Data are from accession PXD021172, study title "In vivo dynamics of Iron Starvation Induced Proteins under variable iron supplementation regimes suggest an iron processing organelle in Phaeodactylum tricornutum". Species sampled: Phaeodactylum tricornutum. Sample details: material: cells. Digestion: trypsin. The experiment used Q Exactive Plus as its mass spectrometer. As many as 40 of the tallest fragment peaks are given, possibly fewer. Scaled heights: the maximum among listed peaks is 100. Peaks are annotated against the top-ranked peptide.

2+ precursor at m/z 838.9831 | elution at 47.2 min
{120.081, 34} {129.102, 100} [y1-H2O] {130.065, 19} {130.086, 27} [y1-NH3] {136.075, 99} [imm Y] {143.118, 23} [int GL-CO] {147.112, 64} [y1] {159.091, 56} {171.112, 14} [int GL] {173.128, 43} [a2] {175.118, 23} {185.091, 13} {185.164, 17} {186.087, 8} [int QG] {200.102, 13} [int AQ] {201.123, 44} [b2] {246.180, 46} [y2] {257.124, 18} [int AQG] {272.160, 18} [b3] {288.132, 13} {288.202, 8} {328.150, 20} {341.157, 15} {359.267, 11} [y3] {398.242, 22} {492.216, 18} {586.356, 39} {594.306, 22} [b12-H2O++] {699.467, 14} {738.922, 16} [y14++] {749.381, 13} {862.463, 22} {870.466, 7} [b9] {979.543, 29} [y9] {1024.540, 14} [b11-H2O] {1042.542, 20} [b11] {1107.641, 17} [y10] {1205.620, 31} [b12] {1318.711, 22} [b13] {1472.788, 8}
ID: SLAQGLKGDATYLIVK
Posterior probability: 0.99
PTMs: none
Precursor mass error: +0.5 ppm
Bond coverage: 10 of 15
Source protein: plastoquinol--plastocyanin reductase (PHATR_13358, B5Y3C9)
Protein positions: 77-92
Organism: Phaeodactylum tricornutum
Observed mass: 1675.952 Da
Stretches of unproven order: S1-L2, Q4-L6, G8-D9, A10-T11